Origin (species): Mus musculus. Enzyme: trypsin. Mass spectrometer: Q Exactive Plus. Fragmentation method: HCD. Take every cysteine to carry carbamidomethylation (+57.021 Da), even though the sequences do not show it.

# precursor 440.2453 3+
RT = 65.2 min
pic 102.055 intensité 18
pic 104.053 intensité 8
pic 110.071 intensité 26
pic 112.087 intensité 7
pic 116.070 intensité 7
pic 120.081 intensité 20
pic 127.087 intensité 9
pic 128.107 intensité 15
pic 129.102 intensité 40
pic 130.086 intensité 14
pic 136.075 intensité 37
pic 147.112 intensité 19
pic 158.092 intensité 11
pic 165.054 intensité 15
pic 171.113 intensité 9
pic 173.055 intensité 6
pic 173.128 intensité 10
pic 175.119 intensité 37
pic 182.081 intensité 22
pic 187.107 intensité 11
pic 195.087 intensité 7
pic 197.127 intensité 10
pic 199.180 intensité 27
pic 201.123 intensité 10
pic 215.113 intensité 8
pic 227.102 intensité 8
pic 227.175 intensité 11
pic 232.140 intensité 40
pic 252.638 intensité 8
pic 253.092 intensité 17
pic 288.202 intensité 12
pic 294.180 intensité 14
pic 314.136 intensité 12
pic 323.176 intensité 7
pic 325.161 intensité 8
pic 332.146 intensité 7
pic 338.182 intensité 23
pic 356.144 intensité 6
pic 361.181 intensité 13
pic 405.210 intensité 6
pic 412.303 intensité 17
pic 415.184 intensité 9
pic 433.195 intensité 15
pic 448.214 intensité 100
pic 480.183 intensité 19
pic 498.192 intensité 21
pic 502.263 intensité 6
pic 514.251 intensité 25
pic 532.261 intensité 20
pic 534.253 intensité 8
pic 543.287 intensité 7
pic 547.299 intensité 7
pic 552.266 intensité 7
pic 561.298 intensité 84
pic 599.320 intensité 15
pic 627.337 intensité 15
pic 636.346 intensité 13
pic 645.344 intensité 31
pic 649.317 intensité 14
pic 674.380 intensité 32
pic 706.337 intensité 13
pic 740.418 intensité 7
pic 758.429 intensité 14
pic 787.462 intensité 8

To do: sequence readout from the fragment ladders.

The precursor ion at m/z 440.2453 carries charge 3+, so its neutral mass is 1317.714 Da.

For the y series, read from the C-terminus and start from water plus a proton (19.018):
y1 175.119: +156.101 = R
y2 232.140: +57.021 = G
y3 361.181: +129.041 = E
y4 448.214: +87.033 = S
y5 561.298: +113.084 = L/I
y6 674.380: +113.082 = L/I
y7 787.462: +113.082 = L/I
MH+ minus the last y ion: 531.26 = residues not identified by this step

Take a proton (1.007) as the start and read the b series from the N-terminus:
b2 195.087: +194.080 = a gap, perhaps G + H
b3 332.146: +137.059 = H
b4 433.195: +101.049 = T
b5 532.261: +99.066 = V
b6 645.344: +113.083 = L/I
b7 758.429: +113.085 = L/I

These steps get as far as <194.080>HTVLLLSEGR, leaving the gaps open. Leu and Ile weigh the same, so both are written L.

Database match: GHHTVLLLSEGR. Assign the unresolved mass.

194.080: GH, 194.080 by calculation
Peptide mass: 1317.715 Da (calculated).

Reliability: 0.99
Peak assignments: y1 at 175.119; y2 at 232.140; y3 at 361.181; y4 at 448.214; y5 at 561.298; y6 at 674.380; y7 at 787.462; b2 at 195.087; b3 at 332.146; b4 at 433.195; b5 at 532.261; b6 at 645.344; b6^2+ at 323.176; b7 at 758.429; y1-17 at 158.092; y2-17 at 215.113; y5-18 at 543.287; b3-18 at 314.136; b4-18 at 415.184; b5-18 at 514.251; b6-18 at 627.337; b7-18 at 740.418; internal-TV-28 at 173.128; internal-LL-28 at 199.180; internal-TV at 201.123; internal-LL at 227.175; internal-HTV at 338.182; immonium E at 102.055; immonium H at 110.071; immonium R-17 at 112.087